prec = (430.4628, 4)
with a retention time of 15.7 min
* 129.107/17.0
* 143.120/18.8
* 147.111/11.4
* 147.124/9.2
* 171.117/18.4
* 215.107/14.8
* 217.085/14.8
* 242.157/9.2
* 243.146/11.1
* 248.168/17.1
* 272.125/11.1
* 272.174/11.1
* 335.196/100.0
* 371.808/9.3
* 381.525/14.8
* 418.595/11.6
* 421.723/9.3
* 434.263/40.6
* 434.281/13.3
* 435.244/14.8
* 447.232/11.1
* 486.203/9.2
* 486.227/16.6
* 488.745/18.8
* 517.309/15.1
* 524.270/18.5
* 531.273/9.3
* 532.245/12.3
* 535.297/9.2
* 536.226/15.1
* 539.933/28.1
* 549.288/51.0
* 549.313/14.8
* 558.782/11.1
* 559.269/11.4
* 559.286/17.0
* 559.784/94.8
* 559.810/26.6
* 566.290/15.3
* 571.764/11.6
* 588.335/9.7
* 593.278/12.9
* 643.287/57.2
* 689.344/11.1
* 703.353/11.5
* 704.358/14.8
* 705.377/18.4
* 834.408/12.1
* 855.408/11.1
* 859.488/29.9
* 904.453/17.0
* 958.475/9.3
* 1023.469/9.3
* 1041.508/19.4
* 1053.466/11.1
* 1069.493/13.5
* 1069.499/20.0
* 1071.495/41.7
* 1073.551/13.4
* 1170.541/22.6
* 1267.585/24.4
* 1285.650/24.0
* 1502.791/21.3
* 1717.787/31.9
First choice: TDGRDGPKEDVDVSTK
Estimated confidence: 0.99
Could also be: none
Modifications: none | Order not shown by the fragments: G3-G6, P7-D10
Labelled peaks:
* 129.107/17.0 = unassigned
* 143.120/18.8 = unassigned
* 147.111/11.4 = y1
* 147.124/9.2 = unassigned
* 171.117/18.4 = unassigned
* 215.107/14.8 = unassigned
* 217.085/14.8 = b2
* 242.157/9.2 = unassigned
* 243.146/11.1 = unassigned
* 248.168/17.1 = y2
* 272.125/11.1 = unassigned
* 272.174/11.1 = unassigned
* 335.196/100.0 = y3
* 371.808/9.3 = unassigned
* 381.525/14.8 = unassigned
* 418.595/11.6 = unassigned
* 421.723/9.3 = unassigned
* 434.263/40.6 = y4
* 434.281/13.3 = unassigned
* 435.244/14.8 = unassigned
* 447.232/11.1 = unassigned
* 486.203/9.2 = unassigned
* 486.227/16.6 = unassigned
* 488.745/18.8 = unassigned
* 517.309/15.1 = unassigned
* 524.270/18.5 = unassigned
* 531.273/9.3 = y5-H2O
* 532.245/12.3 = y5-NH3
* 535.297/9.2 = unassigned
* 536.226/15.1 = b10²⁺
* 539.933/28.1 = y15³⁺
* 549.288/51.0 = y5
* 549.313/14.8 = unassigned
* 558.782/11.1 = unassigned
* 559.269/11.4 = unassigned
* 559.286/17.0 = y10²⁺
* 559.784/94.8 = unassigned
* 559.810/26.6 = unassigned
* 566.290/15.3 = unassigned
* 571.764/11.6 = unassigned
* 588.335/9.7 = unassigned
* 593.278/12.9 = unassigned
* 643.287/57.2 = b12²⁺
* 689.344/11.1 = unassigned
* 703.353/11.5 = unassigned
* 704.358/14.8 = unassigned
* 705.377/18.4 = unassigned
* 834.408/12.1 = unassigned
* 855.408/11.1 = unassigned
* 859.488/29.9 = unassigned
* 904.453/17.0 = unassigned
* 958.475/9.3 = unassigned
* 1023.469/9.3 = unassigned
* 1041.508/19.4 = unassigned
* 1053.466/11.1 = b10-H2O
* 1069.493/13.5 = unassigned
* 1069.499/20.0 = unassigned
* 1071.495/41.7 = b10
* 1073.551/13.4 = unassigned
* 1170.541/22.6 = b11
* 1267.585/24.4 = b12-H2O
* 1285.650/24.0 = unassigned
* 1502.791/21.3 = y14
* 1717.787/31.9 = unassigned

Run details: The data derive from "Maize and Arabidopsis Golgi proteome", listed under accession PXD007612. The study's record names Arabidopsis thaliana and Zea mays. Protease for the digest: trypsin. For these measurements the instrument was TripleTOF 5600.